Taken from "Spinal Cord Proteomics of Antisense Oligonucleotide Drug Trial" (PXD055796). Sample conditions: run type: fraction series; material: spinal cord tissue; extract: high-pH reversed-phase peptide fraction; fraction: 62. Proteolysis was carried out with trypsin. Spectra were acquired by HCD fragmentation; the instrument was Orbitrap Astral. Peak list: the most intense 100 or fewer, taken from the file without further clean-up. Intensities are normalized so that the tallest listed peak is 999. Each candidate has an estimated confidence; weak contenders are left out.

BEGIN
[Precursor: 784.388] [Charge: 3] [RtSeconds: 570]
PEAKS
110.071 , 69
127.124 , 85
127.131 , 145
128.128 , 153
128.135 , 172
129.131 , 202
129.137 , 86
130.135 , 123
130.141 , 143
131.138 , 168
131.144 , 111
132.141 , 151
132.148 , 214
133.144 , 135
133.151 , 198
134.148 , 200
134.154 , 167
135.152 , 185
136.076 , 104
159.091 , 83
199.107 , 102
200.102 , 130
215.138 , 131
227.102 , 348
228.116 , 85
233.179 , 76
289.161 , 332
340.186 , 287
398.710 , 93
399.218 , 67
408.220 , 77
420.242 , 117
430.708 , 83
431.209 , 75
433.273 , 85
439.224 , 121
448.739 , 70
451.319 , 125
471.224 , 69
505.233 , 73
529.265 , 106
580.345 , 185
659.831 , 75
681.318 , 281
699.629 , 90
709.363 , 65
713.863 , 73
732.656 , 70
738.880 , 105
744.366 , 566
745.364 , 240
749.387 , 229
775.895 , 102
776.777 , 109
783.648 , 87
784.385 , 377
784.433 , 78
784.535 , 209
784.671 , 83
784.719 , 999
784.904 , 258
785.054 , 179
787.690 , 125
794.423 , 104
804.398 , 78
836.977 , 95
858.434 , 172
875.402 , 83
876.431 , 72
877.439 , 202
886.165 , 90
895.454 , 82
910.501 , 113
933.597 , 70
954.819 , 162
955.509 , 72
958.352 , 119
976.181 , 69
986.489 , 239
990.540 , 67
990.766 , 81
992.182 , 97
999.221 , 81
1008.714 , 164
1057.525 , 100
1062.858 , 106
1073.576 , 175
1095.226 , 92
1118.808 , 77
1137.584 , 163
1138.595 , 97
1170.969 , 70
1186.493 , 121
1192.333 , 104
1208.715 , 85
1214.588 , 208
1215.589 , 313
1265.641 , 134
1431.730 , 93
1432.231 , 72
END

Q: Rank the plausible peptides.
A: (tmtpro)-DM(ox)NLTLEPEIMPAATDNR
Certainty: 0.99

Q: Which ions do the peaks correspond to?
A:
  289.161 y2
  505.233 y4
  744.366 y7
  875.402 y8
  1214.588 y11
  420.242 b1
  681.318 b3
  895.454 b5
  1137.584 b7
  877.439 b5-H2O
  990.540 b6-H2O
  1073.576 b7-CH4SO
  784.385 prec^3
  340.186 internal LEP
  471.224 internal PEIM
  127.124 reporter ion
  127.131 reporter ion
  128.128 reporter ion
  128.135 reporter ion
  129.131 reporter ion
  129.137 reporter ion
  130.135 reporter ion
  130.141 reporter ion
  131.138 reporter ion
  131.144 reporter ion
  132.141 reporter ion
  132.148 reporter ion
  133.144 reporter ion
  133.151 reporter ion
  134.148 reporter ion
  134.154 reporter ion
  135.152 reporter ion
  745.364 y7 M+1
  1138.595 b7 M+1

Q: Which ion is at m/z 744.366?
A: m/z 744.366: y7, the last 7 residues (PAATDNR), charge 1+.

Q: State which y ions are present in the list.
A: y2, y4, y7, y8 and y11.

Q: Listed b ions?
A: b1, b3, b5 and b7.